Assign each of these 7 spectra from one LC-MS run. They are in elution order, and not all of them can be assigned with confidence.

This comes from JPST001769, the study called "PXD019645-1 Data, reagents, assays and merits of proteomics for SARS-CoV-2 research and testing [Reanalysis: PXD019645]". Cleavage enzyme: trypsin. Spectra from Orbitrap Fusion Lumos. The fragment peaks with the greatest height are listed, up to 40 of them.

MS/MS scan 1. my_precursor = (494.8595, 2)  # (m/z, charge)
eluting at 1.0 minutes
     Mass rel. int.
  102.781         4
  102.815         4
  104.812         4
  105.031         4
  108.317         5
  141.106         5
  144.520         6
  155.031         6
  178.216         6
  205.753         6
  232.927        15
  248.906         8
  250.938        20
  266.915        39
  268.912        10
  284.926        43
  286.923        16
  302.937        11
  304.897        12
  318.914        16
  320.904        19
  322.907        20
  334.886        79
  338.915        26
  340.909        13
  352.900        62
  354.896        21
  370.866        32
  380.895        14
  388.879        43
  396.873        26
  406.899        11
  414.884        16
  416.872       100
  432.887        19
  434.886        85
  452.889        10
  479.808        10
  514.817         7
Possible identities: unknown

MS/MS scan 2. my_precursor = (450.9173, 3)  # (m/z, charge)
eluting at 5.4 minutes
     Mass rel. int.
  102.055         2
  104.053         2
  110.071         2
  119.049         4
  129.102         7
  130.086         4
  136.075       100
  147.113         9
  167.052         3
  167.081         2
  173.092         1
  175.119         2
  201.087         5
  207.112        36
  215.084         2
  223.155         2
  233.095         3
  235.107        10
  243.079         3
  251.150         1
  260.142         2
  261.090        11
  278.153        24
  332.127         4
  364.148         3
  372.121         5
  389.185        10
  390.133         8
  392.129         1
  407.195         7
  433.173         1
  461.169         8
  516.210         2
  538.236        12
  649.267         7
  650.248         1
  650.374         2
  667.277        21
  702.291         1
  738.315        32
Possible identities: no reliable match

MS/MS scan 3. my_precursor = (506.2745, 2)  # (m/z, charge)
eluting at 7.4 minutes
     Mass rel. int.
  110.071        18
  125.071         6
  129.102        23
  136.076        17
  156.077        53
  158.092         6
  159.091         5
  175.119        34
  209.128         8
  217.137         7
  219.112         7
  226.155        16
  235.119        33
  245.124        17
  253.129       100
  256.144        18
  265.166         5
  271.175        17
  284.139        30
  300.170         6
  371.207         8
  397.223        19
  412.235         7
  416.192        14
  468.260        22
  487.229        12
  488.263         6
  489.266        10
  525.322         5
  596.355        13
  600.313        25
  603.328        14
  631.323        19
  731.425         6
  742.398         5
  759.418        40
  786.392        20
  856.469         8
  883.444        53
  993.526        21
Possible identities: none found

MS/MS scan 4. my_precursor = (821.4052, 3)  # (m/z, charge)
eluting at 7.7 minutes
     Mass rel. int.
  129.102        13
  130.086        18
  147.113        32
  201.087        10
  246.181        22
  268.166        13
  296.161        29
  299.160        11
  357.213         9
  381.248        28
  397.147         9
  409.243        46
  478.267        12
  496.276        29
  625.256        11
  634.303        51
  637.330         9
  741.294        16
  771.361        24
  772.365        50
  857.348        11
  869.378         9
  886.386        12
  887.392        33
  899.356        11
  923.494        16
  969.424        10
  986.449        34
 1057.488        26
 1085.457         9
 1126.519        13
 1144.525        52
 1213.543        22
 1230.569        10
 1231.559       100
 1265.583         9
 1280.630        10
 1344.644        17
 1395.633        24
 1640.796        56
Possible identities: no reliable match

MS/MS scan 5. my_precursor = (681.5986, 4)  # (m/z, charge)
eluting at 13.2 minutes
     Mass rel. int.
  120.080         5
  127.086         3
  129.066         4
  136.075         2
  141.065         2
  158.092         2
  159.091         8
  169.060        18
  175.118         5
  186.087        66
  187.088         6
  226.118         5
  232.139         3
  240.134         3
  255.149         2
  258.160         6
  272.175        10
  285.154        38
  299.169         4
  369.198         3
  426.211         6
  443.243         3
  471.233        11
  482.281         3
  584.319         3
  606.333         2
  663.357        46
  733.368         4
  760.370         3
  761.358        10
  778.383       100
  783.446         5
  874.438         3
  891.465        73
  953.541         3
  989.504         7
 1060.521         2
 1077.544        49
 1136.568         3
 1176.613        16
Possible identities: no confident match

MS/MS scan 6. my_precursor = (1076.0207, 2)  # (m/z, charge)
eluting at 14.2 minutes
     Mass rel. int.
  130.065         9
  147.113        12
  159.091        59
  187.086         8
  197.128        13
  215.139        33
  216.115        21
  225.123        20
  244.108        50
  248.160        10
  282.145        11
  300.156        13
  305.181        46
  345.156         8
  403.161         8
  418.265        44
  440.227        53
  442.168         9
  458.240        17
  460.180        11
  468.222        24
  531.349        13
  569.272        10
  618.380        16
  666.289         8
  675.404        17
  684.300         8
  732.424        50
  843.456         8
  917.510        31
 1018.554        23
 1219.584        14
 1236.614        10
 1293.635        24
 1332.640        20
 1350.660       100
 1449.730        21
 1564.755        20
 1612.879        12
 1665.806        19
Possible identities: unidentified

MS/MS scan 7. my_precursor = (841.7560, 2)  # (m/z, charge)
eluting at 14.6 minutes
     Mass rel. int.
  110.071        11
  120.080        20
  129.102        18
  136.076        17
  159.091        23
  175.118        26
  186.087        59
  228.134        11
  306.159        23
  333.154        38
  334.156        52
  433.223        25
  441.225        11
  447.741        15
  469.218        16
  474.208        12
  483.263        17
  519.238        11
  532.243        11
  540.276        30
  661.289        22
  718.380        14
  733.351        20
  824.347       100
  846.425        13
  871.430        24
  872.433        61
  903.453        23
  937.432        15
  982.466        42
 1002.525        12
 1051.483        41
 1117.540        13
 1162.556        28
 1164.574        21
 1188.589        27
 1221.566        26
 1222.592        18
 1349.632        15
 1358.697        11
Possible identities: no peptide assigned